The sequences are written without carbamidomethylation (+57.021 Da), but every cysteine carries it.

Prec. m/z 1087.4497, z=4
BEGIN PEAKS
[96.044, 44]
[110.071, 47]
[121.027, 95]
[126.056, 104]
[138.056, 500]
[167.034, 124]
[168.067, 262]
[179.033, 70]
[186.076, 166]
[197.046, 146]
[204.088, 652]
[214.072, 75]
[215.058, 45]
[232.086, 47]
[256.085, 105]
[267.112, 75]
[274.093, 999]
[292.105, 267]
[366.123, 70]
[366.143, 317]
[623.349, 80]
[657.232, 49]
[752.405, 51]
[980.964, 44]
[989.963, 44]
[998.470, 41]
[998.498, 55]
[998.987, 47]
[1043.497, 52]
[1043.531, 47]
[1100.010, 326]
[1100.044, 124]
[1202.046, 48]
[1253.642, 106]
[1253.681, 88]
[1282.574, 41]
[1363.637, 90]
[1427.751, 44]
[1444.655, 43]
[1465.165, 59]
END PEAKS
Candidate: HENTSSSPIQYEFSLTR, glycosylated (about 2351 Da of glycan, composition uncertain) (0.90)
Interpreted peaks:
  110.071 immonium H
  138.056 HexNAc fragment
  168.067 HexNAc-2H2O
  186.076 HexNAc-H2O
  204.088 HexNAc
  267.112 b2
  366.143 HexHexNAc
  623.349 y5
  752.405 y6
  998.470 Y0^2+
  1043.531 y8
  1100.010 Y1^2+
  1282.574 Y3^2+
  1444.655 Y5^2+

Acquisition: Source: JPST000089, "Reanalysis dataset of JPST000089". Sample species: Homo sapiens. The sample: strain: TIG-120; material: dermal fibroblast cells. Peptides were generated by digestion with trypsin. The measurements were made on TripleTOF 5600.